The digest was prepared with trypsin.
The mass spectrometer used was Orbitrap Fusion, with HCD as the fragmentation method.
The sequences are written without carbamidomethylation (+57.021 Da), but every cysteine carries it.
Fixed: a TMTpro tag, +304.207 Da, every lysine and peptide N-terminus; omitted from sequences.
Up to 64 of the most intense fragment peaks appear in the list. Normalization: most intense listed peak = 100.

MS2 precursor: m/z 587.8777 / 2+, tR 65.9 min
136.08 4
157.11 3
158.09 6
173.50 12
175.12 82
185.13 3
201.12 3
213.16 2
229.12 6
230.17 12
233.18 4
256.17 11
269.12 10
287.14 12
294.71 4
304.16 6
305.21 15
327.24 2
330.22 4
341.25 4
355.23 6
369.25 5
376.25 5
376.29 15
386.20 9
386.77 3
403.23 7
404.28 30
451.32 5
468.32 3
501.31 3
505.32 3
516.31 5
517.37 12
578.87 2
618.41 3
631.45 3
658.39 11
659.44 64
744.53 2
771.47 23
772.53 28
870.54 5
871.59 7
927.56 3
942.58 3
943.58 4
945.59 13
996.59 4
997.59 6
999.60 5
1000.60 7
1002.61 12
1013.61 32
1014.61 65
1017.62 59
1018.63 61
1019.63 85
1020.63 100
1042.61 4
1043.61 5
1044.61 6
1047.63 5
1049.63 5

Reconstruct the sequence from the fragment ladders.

With m/z 587.8777 and charge 2+, the precursor has a neutral mass of 1173.741 Da.

We read the y series from the C-terminus, starting from water plus a proton (19.018):
y1 175.12: +156.10 = R
y2 304.16: +129.04 = E
y3 403.23: +99.07 = V
y4 516.31: +113.08 = L/I
y6 658.39: +142.08 = maybe A + A
y7 771.47: +113.08 = L/I
From: last y ion; to: whole peptide (MH+); difference: 403.28 = V with the terminal +304.21

In the b series, reading runs from the N-terminus and begins at a proton (1.007):
b1 404.28: +403.27 = V with the terminal +304.21
b2 517.37: +113.09 = L/I
b4 659.44: +142.07 = maybe A + A
b5 772.53: +113.09 = L/I
b6 871.59: +99.06 = V
The last b ion falls 285.15 short of MH+ minus water, which corresponds to a gap that could be E + R, or V + W

These steps get as far as VL<142.07>LVER, leaving the gaps open. L is written for L/I.

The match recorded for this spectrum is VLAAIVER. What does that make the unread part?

142.07: AA, 142.074 by calculation
Its calculated mass is 1173.741 Da, and the precursor gives 1173.741.

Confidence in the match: very high
Interpreted peaks: 157.11 -> y(1)-H2O | 158.09 -> y(1)-NH3 | 175.12 -> y(1) | 256.17 -> internal-LAA | 287.14 -> y(2)-NH3 | 304.16 -> y(2) | 305.21 -> tag ion | 355.23 -> internal-AAIV | 369.25 -> internal-LAAI | 376.29 -> a(1) | 386.20 -> y(3)-NH3 | 403.23 -> y(3) | 404.28 -> b(1) | 516.31 -> y(4) | 517.37 -> b(2) | 578.87 -> precursor-H2O++ | 631.45 -> a(4) | 658.39 -> y(6) | 659.44 -> b(4) | 744.53 -> a(5) | 771.47 -> y(7) | 772.53 -> b(5) | 871.59 -> b(6)